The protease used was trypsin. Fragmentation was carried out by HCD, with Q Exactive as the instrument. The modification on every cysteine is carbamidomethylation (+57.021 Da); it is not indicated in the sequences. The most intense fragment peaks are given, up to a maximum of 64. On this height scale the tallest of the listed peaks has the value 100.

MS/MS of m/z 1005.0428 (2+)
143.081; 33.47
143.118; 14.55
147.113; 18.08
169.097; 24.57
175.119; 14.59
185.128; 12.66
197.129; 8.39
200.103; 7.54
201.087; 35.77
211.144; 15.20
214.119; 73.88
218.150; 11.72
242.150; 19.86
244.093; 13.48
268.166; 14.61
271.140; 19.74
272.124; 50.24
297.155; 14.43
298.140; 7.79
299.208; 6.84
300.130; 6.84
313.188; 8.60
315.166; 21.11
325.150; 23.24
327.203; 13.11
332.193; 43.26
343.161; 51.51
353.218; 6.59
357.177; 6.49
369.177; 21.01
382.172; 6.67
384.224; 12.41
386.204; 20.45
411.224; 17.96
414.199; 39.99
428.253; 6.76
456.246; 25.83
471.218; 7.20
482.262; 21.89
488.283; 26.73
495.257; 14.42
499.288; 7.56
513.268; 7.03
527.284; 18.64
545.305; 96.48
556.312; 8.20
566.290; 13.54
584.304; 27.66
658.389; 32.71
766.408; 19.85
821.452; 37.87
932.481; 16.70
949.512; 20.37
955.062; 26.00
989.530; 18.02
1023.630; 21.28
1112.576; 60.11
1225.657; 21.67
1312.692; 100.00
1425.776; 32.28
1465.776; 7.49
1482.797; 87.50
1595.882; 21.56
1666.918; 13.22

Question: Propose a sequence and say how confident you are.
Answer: AAAEALGLSLYQYIGGVNAK (confidence 99%)

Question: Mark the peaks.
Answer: 1312.692 (y12+) | 545.305 (y6+) | 1482.797 (y14+) | 214.119 (b3+) | 1112.576 (y10+) | 343.161 (b4+) | 272.124 (AAE internal) | 332.193 (y3+) | 414.199 (b5+) | 821.452 (y8+) | 201.087 (AE internal) | 143.081 (b2+) | 658.389 (y7+) | 1425.776 (y13+) | 584.304 (b7+) | 488.283 (y5+) | 325.150 (b4-H2O+) | 1225.657 (y11+) | 1595.882 (y15+) | 315.166 (y3-NH3+) | 386.204 (a5+) | 949.512 (y9+) | 242.150 (ALG internal) | 766.408 (b9-H2O+) | 271.140 (GVN internal) | 527.284 (b6+) | 147.113 (y1+) | 932.481 (y9-NH3+) | 566.290 (b7-H2O+) | 1666.918 (y16+) | 327.203 (IGGV internal) | 185.128 (AL internal) | 218.150 (y2+) | 556.312 (a7+) | 499.288 (a6+) | 1465.776 (y14-NH3+)

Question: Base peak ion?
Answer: It is y12+ at m/z 1312.692: the last 12 residues (SLYQYIGGVNAK), charge 1+.

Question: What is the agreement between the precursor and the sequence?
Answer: A theoretical m/z of 1005.0387 puts the error at +4.0 ppm.

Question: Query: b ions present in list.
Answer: b2, b3, b4, b5, b6 and b7.

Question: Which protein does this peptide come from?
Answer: Enolase (eno, A3DBQ5, Acetivibrio thermocellus), residues 124 to 143.